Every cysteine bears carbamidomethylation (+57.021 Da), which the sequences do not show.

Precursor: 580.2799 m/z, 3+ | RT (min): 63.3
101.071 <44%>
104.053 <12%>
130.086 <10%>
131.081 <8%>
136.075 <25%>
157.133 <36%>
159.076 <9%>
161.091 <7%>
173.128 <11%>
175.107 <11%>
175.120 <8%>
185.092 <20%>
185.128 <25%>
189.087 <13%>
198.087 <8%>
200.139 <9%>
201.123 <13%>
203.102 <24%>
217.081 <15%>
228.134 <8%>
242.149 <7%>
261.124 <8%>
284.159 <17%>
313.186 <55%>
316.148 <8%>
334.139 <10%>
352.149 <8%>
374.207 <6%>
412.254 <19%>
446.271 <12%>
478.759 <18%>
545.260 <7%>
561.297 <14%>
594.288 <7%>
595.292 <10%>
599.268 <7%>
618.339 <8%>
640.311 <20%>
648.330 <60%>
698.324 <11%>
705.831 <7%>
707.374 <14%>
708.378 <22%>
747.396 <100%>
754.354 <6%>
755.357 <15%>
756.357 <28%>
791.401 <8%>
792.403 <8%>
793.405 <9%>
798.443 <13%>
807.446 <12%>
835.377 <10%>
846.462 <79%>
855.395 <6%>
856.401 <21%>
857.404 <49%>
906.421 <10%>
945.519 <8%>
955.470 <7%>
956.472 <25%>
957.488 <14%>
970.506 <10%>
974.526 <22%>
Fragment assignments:
136.075 immonium Y
640.311 y11^2
104.053 immonium M
698.324 y6
906.421 y8
835.377 y7
159.076 b2
175.120 y1
198.087 b3-H2O
131.081 a2
705.831 y12^2
Interpretation: GTGLMPYLAHAGEEHR (prob. 0.90)
Chemical formula: C75H115N23O23S; Calculated mass: 1737.8257 Da; Bond coverage: 7 of 15; Precursor neutral mass: 1737.818 Da
Looks chimeric with: ALQVVSDTVAR (2+, m/z 579.83): b2 185.128, b3 313.186, b4 412.254, y4 446.271, y5 561.297, y6 648.330, y7 747.396, y8 846.462, y9 974.526

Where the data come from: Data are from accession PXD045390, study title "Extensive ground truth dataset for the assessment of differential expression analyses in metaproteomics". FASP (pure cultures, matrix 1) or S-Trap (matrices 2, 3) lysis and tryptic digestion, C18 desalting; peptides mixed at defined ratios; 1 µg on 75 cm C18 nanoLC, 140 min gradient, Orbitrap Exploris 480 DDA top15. Protein digestion was performed with trypsin. Instrument: Orbitrap Exploris 480; fragmentation: HCD.